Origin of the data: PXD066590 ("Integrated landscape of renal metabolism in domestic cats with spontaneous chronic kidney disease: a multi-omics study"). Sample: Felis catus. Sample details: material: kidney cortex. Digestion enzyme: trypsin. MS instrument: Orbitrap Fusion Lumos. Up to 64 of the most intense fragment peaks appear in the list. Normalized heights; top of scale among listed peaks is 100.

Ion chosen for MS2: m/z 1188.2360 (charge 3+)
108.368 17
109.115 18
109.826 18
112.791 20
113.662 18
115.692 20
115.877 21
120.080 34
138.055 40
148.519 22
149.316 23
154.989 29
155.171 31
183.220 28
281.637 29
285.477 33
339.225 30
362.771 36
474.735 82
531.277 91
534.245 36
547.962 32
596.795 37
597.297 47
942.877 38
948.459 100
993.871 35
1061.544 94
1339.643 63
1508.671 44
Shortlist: {"[+229.1629]-FAQENELMFLETSALTGENVEEAFVQC[+57.0215]AR": "60%", "other": "40%"}
Annotation: 948.46 -> b6, 1061.54 -> b7, 1339.64 -> b9, 1508.67 -> y13, 534.25 -> y4, 120.08 -> imm F